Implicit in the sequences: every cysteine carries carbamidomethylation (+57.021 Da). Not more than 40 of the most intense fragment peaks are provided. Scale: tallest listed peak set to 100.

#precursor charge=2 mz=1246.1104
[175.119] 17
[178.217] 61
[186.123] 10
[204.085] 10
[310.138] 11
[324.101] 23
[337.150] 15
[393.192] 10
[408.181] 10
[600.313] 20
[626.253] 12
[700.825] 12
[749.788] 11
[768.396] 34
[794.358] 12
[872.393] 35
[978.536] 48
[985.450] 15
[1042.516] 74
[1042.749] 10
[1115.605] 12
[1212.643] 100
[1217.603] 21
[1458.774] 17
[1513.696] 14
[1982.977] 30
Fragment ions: {"175.119": "y1", "310.138": "int(PPD)", "337.150": "b3", "408.181": "b4", "600.313": "y6", "768.396": "y8", "978.536": "y10", "1042.516": "y20(2+)", "1115.605": "y11", "1212.643": "y12", "1458.774": "y14", "1513.696": "b14"}
Interpretation: [-17.0265]-QQPAPPDCGVFVPHPLPAPAGEAR (prob. 90%)
Modifications: cyclisation to pyroglutamate on the N-terminus; Explained intensity: 58%; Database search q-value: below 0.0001; Organism: Homo sapiens; Measured neutral mass: 2490.206 Da

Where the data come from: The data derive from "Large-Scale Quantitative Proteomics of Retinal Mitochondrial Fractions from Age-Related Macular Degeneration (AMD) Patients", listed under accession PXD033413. Derived from Homo sapiens. Experimental condition: material: retinal pigment epithelium, organelle-enriched fraction; clinical group: early AMD (Minnesota Grading System stage 2). Proteins were proteolysed with trypsin. Mass spectrometer: Orbitrap Fusion Lumos.